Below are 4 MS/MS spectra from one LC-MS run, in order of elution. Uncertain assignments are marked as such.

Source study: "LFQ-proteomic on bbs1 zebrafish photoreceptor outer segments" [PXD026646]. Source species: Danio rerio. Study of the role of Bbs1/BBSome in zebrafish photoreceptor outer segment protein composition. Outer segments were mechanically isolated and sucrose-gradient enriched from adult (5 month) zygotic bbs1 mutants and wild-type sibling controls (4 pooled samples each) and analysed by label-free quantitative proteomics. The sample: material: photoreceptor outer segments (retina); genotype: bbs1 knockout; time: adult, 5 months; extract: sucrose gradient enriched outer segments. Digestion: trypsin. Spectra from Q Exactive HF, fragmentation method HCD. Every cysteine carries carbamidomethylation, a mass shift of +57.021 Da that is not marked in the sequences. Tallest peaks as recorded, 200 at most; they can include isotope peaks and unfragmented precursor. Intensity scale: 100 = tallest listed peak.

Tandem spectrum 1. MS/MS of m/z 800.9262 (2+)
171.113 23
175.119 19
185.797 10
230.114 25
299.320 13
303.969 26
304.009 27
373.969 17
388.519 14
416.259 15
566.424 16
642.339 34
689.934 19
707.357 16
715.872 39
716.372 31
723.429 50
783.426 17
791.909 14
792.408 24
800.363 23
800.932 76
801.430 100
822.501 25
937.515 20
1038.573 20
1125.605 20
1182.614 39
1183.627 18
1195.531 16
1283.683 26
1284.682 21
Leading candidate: VAFTGSTDVGHLIQR
Estimated probability: 99%
Next best: none found
Matched intensity: 74%
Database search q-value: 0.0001
Peak annotations: 175.119 y1 +R | 416.259 y3 +IQ | 723.429 y6 +GHL | 822.501 y7 +V | 937.515 y8 +D | 1038.573 y9 +T | 1125.605 y10 +S | 1182.614 y11 +G | 1283.683 y12 +T | 642.339 y12++ | 715.872 y13++ +F | 171.113 b2 +VA | 707.357 y13-NH3++ | 791.909 parent-H2O++ | 792.408 parent-NH3++ | 800.932 parent++ | 716.372 y13++ M+1 | 801.430 parent++ M+1 | 1183.627 y11 M+1 | 1284.682 y12 M+1

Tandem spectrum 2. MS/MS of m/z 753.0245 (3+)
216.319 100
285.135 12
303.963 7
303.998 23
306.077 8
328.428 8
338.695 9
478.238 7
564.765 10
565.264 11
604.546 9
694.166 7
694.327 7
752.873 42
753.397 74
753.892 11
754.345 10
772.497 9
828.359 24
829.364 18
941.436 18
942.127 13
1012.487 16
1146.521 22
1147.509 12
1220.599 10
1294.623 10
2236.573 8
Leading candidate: FVVHDFEGTGGVALGMYNTDK
Estimated probability: 60%
Next best: none found
Peak annotations: 828.359 y7 | 941.436 y8 +L | 1012.487 y9 +A | 1146.521 b11 | 564.765 b11-H2O++ | 565.264 b11-H2O++ M+1 | 829.364 y7 M+1

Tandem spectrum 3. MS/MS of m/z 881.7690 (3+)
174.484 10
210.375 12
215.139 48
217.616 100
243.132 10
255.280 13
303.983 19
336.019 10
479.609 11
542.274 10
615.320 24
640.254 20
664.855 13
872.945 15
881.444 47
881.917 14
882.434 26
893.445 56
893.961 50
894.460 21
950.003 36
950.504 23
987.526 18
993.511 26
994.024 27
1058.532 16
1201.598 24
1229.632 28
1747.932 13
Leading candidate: ELGDNESISQEIVGNAHIENYALK
Estimated probability: 90%
Next best: none found
Matched intensity: 41%
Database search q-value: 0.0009
Peak annotations: 987.526 y8 | 1229.632 y11 +GNA | 615.320 y11++ | 664.855 y12++ +V | 893.445 y16++ | 950.003 y17++ +I | 993.511 y18++ +S | 243.132 b2 +EL | 640.254 b6-H2O | 215.139 a2 | 950.504 y17++ M+1

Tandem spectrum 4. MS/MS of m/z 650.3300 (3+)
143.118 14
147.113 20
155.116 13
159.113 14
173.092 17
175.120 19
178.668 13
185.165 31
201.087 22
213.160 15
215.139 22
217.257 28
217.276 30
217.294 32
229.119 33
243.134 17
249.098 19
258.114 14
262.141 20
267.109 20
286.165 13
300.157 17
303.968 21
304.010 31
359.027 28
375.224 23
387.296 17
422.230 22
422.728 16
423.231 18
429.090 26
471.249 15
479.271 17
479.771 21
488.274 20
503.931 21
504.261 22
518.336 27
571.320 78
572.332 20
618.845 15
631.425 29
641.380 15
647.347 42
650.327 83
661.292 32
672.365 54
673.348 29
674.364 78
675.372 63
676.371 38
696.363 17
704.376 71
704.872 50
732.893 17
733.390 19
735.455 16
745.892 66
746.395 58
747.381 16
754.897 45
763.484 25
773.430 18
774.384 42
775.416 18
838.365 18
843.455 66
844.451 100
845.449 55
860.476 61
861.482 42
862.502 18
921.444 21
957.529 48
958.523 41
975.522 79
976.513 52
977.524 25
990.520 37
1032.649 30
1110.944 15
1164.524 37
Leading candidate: RDYPELFENLTPEAVR
Estimated probability: 90%
Next best: none found
Matched intensity: 16%
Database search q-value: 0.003
Peak annotations: 175.120 y1 +R | 571.320 y5 | 286.165 y5++ | 672.365 y6 +T | 661.292 b5 | 774.384 b6 +L | 921.444 b7 +F | 1164.524 b9 +EN | 229.119 y4-NH3++ | 258.114 b4-NH3++ | 650.327 parent+++